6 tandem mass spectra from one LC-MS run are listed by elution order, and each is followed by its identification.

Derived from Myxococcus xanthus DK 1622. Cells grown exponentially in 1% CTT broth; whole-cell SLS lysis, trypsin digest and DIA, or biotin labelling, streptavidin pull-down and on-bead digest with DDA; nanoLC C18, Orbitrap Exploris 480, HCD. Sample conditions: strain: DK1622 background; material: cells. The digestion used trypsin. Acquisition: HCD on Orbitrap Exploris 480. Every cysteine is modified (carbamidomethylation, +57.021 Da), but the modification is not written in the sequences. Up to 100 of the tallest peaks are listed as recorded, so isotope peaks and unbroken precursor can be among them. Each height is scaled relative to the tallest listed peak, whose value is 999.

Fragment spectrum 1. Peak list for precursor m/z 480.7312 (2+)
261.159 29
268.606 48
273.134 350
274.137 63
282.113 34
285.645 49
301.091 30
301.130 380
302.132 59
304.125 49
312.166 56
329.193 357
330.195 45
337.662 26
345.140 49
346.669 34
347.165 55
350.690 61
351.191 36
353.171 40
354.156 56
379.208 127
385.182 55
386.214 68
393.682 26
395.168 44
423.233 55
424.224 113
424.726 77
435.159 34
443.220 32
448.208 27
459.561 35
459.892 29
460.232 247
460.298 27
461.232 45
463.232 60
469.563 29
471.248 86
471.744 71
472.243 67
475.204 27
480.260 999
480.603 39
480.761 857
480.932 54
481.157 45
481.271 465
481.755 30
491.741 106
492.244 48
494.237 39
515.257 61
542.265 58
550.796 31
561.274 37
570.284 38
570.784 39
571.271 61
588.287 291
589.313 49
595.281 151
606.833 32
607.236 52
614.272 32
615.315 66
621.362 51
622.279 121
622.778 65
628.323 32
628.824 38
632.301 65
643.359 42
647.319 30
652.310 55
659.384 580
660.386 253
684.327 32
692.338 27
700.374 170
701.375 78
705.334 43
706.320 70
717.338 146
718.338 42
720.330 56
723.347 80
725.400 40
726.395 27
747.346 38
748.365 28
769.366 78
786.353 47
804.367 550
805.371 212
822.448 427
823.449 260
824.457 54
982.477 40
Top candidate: GVSEQMPGR [99%]
Bonds covered: 6 of 8; Taxon: Myxococcus xanthus
Assigned peaks: 329.193 -> y3, 460.232 -> y4, 588.287 -> y5, 717.338 -> y6, 804.367 -> y7, 786.353 -> b8, 312.166 -> y3-NH3, 571.271 -> y5-NH3, 393.682 -> y7-H2O^2, 443.220 -> y8-H2O^2, 614.272 -> b6-H2O, 345.140 -> int SEQ, 330.195 -> y3 iso1, 461.232 -> y4 iso1, 718.338 -> y6 iso1, 805.371 -> y7 iso1

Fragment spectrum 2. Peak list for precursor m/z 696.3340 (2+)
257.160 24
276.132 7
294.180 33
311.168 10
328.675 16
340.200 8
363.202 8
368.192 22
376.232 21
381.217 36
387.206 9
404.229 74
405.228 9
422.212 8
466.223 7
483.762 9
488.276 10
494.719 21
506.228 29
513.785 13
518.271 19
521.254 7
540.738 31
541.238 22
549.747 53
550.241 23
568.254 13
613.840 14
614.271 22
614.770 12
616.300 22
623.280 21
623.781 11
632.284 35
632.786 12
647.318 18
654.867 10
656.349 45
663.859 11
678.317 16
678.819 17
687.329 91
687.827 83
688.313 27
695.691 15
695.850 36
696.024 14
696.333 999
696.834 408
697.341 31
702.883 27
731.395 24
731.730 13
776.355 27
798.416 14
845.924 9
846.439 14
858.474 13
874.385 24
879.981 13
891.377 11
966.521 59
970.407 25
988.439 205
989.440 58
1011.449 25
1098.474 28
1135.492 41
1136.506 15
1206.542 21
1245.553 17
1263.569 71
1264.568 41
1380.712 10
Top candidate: KGAFPDEEHSFK [99%]
Bonds covered: 11 of 11; Taxon: Myxococcus xanthus
Assigned peaks: 294.180 -> y2, 381.217 -> y3, 518.271 -> y4, 647.318 -> y5, 776.355 -> y6, 891.377 -> y7, 988.439 -> y8, 494.719 -> y8^2, 1135.492 -> y9, 568.254 -> y9^2, 1206.542 -> y10, 1263.569 -> y11, 632.284 -> y11^2, 257.160 -> b3, 404.229 -> b4, 616.300 -> b6, 874.385 -> b8, 1011.449 -> b9, 506.228 -> b9^2, 1098.474 -> b10, 549.747 -> b10^2, 1245.553 -> b11, 623.280 -> b11^2, 363.202 -> y3-H2O, 970.407 -> y8-H2O, 387.206 -> b4-NH3, 540.738 -> b10-H2O^2, 614.271 -> b11-H2O^2, 376.232 -> a4, 687.329 -> precursor-H2O^2, 696.333 -> precursor^2, 276.132 -> int GAF, 405.228 -> b4 iso1, 541.238 -> b10-H2O^2 iso1, 614.770 -> b11-H2O^2 iso1, 623.781 -> b11^2 iso1, 632.786 -> y11^2 iso1, 687.827 -> precursor-H2O^2 iso1, 696.834 -> precursor^2 iso1, 697.341 -> precursor^2 iso2, 989.440 -> y8 iso1, 1264.568 -> y11 iso1

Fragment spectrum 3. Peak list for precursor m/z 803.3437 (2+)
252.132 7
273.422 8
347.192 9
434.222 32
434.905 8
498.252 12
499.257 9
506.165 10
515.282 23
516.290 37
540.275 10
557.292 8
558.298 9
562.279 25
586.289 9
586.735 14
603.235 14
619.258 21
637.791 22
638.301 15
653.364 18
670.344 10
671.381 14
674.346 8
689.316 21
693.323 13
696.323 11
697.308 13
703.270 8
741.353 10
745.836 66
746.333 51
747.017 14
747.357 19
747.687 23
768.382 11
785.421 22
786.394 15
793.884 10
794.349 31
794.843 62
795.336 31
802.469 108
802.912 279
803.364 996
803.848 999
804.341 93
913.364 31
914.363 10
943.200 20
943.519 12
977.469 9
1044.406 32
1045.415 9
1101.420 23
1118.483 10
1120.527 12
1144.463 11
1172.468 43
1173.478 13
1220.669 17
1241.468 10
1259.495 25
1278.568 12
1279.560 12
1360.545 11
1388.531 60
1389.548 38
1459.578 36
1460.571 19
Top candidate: DTDRDYFMGASEAK [99%]
Bonds covered: 11 of 13; Taxon: Myxococcus xanthus
Assigned peaks: 347.192 -> y3, 434.222 -> y4, 562.279 -> y6, 693.323 -> y7, 1118.483 -> y10, 637.791 -> y11^2, 745.836 -> y13^2, 603.235 -> b5, 913.364 -> b7, 1044.406 -> b8, 1101.420 -> b9, 1172.468 -> b10, 586.735 -> b10^2, 1259.495 -> b11, 1388.531 -> b12, 1459.578 -> b13, 1241.468 -> b11-H2O, 1144.463 -> a10, 1360.545 -> a12, 794.349 -> precursor-H2O^2, 794.843 -> precursor-NH3^2, 746.333 -> y13^2 iso1, 914.363 -> b7 iso1, 1045.415 -> b8 iso1, 1173.478 -> b10 iso1, 1460.571 -> b13 iso1

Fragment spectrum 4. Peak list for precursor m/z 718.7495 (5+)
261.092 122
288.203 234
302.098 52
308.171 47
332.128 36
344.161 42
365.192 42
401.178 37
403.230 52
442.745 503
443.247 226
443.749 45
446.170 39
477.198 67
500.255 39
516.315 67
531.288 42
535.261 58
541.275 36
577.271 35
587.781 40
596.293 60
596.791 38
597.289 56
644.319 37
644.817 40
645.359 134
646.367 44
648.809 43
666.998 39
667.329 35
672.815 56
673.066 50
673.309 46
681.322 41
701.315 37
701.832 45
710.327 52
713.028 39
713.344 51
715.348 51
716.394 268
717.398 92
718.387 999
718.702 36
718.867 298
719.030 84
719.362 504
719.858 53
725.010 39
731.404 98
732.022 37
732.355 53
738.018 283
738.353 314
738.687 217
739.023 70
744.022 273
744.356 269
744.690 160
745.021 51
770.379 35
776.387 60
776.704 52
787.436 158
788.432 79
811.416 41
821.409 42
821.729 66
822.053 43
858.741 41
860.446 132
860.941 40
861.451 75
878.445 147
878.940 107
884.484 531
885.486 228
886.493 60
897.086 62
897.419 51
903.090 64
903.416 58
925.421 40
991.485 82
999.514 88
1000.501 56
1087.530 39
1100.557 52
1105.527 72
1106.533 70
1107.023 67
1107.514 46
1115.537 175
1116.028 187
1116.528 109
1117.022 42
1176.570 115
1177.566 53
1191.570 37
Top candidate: LGHGPDAKETANPPVHVYDSSGPYTDPAAELDLR [99%]
Bonds covered: 19 of 33; Taxon: Myxococcus xanthus
Assigned peaks: 288.203 -> y2, 403.230 -> y3, 516.315 -> y4, 645.359 -> y5, 716.394 -> y6, 787.436 -> y7, 884.484 -> y8, 442.745 -> y8^2, 999.514 -> y9, 500.255 -> y9^2, 1100.557 -> y10, 308.171 -> b3, 365.192 -> b4, 577.271 -> b6, 1191.570 -> b12, 596.293 -> b12^2, 644.817 -> b13^2, 811.416 -> b16^2, 541.275 -> b16^3, 666.998 -> b19^3, 725.010 -> b21^3, 1115.537 -> b22^2, 744.022 -> b22^3, 776.387 -> b23^3, 587.781 -> b12-NH3^2, 991.485 -> b19-NH3^2, 715.348 -> precursor-NH3^5, 477.198 -> int PYTD, 597.289 -> int PAAELD, 443.247 -> y8^2 iso1, 443.749 -> y8^2 iso2, 596.791 -> b12^2 iso1, 646.367 -> y5 iso1, 667.329 -> b19^3 iso1, 717.398 -> y6 iso1, 744.356 -> b22^3 iso1, 744.690 -> b22^3 iso2, 745.021 -> b22^3 iso3, 885.486 -> y8 iso1, 886.493 -> y8 iso2
Likely co-fragmented peptide: MEANMESLENLR/2 at m/z 718.83, with 261.092 -> b2, 332.128 -> b3, 446.170 -> b4, 531.288 -> y4, 731.404 -> y6, 860.446 -> y7, 1105.527 -> y9, 1176.570 -> y10

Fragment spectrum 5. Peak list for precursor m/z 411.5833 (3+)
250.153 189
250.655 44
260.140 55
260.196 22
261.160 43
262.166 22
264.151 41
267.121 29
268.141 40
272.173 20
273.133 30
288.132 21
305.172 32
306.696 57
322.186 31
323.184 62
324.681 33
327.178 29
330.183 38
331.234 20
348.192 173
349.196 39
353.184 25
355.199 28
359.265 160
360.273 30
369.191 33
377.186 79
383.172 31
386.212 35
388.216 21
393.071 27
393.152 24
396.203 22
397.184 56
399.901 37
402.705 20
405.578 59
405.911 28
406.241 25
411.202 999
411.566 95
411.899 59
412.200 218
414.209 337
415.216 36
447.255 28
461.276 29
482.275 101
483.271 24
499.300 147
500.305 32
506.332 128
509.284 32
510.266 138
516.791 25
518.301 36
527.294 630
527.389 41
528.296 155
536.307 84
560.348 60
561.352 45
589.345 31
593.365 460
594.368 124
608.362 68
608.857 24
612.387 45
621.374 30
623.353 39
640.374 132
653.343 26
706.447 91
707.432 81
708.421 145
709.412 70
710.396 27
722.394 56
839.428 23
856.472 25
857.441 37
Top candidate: QREILSFIVK [99%]
Bonds covered: 5 of 9; Taxon: Myxococcus xanthus
Assigned peaks: 359.265 -> y3, 506.332 -> y4, 593.365 -> y5, 706.447 -> y6, 414.209 -> b3, 527.294 -> b4, 264.151 -> b4^2, 640.374 -> b5, 268.141 -> b2-NH3, 396.203 -> b3-H2O, 397.184 -> b3-NH3, 509.284 -> b4-H2O, 510.266 -> b4-NH3, 623.353 -> b5-NH3, 355.199 -> b6-H2O^2, 856.472 -> b7-H2O, 386.212 -> a3, 499.300 -> a4, 405.578 -> precursor-H2O^3, 261.160 -> int FI, 330.183 -> int LSF-H2O, 348.192 -> int LSF, 461.276 -> int ILSF, 349.196 -> int LSF iso1, 360.273 -> y3 iso1, 405.911 -> precursor-H2O^3 iso1, 415.216 -> b3 iso1, 500.305 -> a4 iso1, 528.296 -> b4 iso1, 594.368 -> y5 iso1

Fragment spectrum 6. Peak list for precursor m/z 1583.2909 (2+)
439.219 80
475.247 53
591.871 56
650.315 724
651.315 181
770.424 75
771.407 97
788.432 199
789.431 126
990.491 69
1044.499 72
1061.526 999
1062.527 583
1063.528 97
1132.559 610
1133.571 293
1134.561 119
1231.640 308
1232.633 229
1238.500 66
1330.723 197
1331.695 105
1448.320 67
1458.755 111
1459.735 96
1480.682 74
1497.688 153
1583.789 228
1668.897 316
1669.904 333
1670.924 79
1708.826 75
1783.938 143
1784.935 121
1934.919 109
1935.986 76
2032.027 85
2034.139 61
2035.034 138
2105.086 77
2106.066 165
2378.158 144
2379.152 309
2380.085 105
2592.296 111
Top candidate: AGISFVNVSDGSTFDPIQVVAPNSLPNYEK [90%]
Bonds covered: 12 of 29; Taxon: Myxococcus xanthus
Assigned peaks: 439.219 -> y3, 650.315 -> y5, 1061.526 -> y9, 1132.559 -> y10, 1231.640 -> y11, 1330.723 -> y12, 1458.755 -> y13, 1668.897 -> y15, 1783.938 -> y16, 2032.027 -> y18, 2378.158 -> y22, 788.432 -> b8, 990.491 -> b10, 1497.688 -> b15, 1934.919 -> b19, 2105.086 -> b21, 1044.499 -> y9-NH3, 770.424 -> b8-H2O, 771.407 -> b8-NH3, 1480.682 -> b15-NH3, 651.315 -> y5 iso1, 789.431 -> b8 iso1, 1062.527 -> y9 iso1, 1063.528 -> y9 iso2, 1133.571 -> y10 iso1, 1232.633 -> y11 iso1, 1669.904 -> y15 iso1, 1784.935 -> y16 iso1, 2379.152 -> y22 iso1